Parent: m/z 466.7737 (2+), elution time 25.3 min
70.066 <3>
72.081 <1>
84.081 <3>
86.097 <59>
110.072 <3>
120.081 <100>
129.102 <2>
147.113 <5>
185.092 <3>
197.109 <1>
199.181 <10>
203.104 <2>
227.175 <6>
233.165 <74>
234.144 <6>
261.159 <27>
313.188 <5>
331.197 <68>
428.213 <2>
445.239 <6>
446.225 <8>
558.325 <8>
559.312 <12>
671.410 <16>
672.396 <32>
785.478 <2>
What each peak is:
70.066	P immonium
84.081	K-NH3 immonium
86.097	L/I immonium
120.081	F immonium
129.102	y1-H2O
147.113	y1
185.092	internal-PS
199.181	internal-LI-CO
227.175	internal-LI
233.165	a2
234.144	y2
261.159	b2
313.188	y3-H2O
331.197	y3
428.213	y4-H2O
446.225	y4
559.312	y5
672.396	y6
785.478	y7
Hits:
1. FLILN[Deamidated]PSK - fairly high
PTMs: deamidation on N5; Theoretical neutral mass: 931.5379 Da; Explained intensity: 92%; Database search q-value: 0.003; From protein: Serine/threonine-protein kinase MARK2 (MARK2, Q7KZI7); Protein positions: 284-291; Protein's organism: Homo sapiens; Order taken from the database: none

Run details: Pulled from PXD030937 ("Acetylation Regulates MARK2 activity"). Organism: Homo sapiens. The sample: strain: 293A; material: immunopurified MARK2 gel band from transfected cells; genotype: MARK2-K82R (kinase inactive) overexpression. Cleaved with trypsin. Spectra from Q Exactive HF, fragmentation method HCD.